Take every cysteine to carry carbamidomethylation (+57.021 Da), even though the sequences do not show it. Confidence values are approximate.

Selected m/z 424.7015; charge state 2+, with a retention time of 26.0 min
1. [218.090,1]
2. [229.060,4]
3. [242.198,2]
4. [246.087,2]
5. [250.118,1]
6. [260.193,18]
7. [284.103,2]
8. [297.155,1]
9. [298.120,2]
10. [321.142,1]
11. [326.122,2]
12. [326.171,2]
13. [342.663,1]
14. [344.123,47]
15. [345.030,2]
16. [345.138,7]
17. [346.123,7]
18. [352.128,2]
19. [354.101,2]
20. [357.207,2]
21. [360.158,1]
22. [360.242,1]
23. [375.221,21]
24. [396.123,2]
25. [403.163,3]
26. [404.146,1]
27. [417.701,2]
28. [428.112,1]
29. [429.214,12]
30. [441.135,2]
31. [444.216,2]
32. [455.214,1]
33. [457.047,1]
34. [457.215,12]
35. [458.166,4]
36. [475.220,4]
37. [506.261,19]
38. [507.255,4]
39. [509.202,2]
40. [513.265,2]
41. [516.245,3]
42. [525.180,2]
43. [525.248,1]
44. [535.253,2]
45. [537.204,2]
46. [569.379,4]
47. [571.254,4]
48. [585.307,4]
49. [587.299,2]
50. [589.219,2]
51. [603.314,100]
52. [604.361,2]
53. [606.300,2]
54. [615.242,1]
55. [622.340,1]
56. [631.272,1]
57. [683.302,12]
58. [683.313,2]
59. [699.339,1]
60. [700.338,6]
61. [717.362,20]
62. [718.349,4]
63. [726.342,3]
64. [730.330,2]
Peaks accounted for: 260.193 = y2; 375.221 = y3; 506.261 = y4; 603.314 = y5; 717.362 = y6; 246.087 = b2; 589.219 = b5; 357.207 = y3-18; 585.307 = y5-18; 699.339 = y6-18; 700.338 = y6-17; 229.060 = b2-17; 326.122 = b3-17; 344.123 = internal-PMD; 360.158 = internal-MDL; 458.166 = internal-NPMD
Peptide matches:
  MNPMDLK, almost certain
Modified residues: none
Molecular formula: C35H61N9O11S2
Mass error: -5.6 ppm
Source protein: Chaperonin GroEL (groEL, B8H163)
Taxon: Caulobacter vibrioides
Precursor neutral mass: 847.388 Da

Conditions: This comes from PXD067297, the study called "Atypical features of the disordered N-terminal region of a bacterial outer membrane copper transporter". Species sampled: Caulobacter vibrioides NA1000. The digesting enzyme was trypsin. Source instrument: timsTOF Pro.